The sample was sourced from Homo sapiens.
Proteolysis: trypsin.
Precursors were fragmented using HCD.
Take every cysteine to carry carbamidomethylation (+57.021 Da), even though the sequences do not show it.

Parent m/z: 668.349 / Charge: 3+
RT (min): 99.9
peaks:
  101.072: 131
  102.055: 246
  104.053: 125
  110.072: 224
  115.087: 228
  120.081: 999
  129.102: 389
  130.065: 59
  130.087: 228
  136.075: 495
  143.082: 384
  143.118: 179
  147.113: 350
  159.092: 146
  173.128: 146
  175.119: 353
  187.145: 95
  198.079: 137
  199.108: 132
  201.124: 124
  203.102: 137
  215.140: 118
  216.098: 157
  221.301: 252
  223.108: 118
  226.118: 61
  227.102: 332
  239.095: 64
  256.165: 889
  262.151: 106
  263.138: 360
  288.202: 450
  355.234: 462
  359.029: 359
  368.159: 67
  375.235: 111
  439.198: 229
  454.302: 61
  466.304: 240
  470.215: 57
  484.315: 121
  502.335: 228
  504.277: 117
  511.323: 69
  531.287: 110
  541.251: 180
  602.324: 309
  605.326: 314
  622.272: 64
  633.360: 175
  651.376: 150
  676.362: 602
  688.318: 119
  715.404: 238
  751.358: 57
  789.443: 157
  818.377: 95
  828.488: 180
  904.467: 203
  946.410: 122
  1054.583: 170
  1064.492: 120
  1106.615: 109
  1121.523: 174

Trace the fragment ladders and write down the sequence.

The precursor at m/z 668.349, charge 3+, has a neutral mass of 2002.025 Da.

y series, C-terminal residue first, counted from water plus a proton (19.018):
y1 175.119: +156.101 = R
y2 262.151: +87.032 = S
y3 375.235: +113.084 = L/I
y4 504.277: +129.042 = E
y5 605.326: +101.049 = T
y6 676.362: +71.036 = A
y7 789.443: +113.081 = L/I
y8 904.467: +115.024 = D
y10 1121.523: +217.056 = a mass that would fit C(+57.02) + G
Subtracting the last y ion from MH+: 881.51 = a gap, left open

The b ladder begins at 1.007 (a proton) and is read from the N-terminus:
b 143.082: +142.075 = tentatively A + A
b 256.165: +113.083 = L/I
b 355.234: +99.069 = V
b 454.302: +99.068 = V
b 511.323: +57.021 = G

Joining the ladders at b 511.323 and y 1121.523: 371.19 = a gap, left open

So far the sequence reads [gap 142.075]LVVG[gap 371.19][gap 217.056]DLATELSR, with masses in place of the unread parts. L stands for leucine or isoleucine, which have the same mass.

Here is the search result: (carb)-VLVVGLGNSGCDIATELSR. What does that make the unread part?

Gap 142.075 -> (carb)-V (142.074)
Gap 371.19 -> LGNS (371.180)
Gap 217.056 -> GC(cam) (217.052)
Whole peptide: calculated 2002.015 Da, measured 2002.025.

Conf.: 99%
Fragment matches: 102.055 = imm E, 115.087 = a1, 143.082 = b1, 175.119 = y1, 256.165 = b2, 262.151 = y2, 355.234 = b3, 375.235 = y3, 454.302 = b4, 504.277 = y4, 511.323 = b5, 605.326 = y5, 676.362 = y6, 789.443 = y7, 904.467 = y8, 1121.523 = y10